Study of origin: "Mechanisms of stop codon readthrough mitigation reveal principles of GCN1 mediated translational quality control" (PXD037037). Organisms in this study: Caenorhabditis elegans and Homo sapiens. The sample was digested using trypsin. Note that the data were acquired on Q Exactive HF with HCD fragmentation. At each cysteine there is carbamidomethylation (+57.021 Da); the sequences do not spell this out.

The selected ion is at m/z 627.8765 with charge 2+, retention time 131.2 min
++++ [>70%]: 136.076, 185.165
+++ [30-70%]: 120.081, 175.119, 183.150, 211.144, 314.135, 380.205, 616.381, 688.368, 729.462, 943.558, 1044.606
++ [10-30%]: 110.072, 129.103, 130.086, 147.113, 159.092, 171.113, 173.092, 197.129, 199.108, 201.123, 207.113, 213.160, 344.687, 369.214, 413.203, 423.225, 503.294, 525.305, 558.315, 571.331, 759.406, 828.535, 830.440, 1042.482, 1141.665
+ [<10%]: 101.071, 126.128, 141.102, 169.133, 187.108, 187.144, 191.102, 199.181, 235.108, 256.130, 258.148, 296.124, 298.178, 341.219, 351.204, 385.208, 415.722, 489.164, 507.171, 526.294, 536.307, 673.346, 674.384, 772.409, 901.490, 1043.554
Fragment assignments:
ion	m/z
y1	175.119
a2	183.150
b2	211.144
PTD-H2O internal	296.124
PTD internal	314.135
ILN internal	341.219
PTDV internal	413.203
y4	503.294
y10++	571.331
y5	616.381
y6	729.462
y7	828.535
y8	943.558
y9	1044.606
y10	1141.665
Peptide call: IPTDVILNTIR [0.99]
Modified residues: none; Precursor mass error: +3.3 ppm; Share of listed intensity explained: 34%; Bond coverage: 8 of 10; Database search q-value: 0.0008; From protein: GTF3C1 extended winged-helix domain-containing protein (tftc-1, U4PBT1); Species: Caenorhabditis elegans